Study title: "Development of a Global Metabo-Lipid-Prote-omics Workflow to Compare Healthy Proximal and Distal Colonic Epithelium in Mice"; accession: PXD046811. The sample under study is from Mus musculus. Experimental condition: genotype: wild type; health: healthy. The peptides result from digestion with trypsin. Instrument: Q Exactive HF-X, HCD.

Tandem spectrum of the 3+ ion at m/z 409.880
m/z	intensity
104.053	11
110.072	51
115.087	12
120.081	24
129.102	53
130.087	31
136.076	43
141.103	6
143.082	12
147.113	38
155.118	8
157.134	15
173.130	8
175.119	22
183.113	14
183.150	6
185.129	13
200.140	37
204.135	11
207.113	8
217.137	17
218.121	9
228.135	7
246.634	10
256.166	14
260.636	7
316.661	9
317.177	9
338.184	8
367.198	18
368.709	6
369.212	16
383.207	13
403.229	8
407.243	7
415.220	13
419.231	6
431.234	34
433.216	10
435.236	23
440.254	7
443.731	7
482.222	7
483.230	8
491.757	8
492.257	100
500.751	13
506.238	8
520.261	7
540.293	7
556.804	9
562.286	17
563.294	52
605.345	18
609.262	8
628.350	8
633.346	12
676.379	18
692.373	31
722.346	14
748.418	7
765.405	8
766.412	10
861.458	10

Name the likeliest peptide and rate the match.
1. NLNGHSIGPYR (99%)

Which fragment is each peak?
110.072: immonium H, 136.076: immonium Y, 175.119: y1, 200.140: a2, 218.121: y3++, 228.135: b2, 246.634: y4++, 338.184: y2, 415.220: y7++, 435.236: y3, 443.731: y8++, 492.257: y4, 500.751: y9++, 605.345: y5, 692.373: y6
Probable co-eluting peptide: HRPELIDYGK, charge 3, m/z 409.89; its peaks: 147.113: y1, 204.135: y2, 367.198: y3, 482.222: y4, 520.261: b4, 633.346: b5, 861.458: b7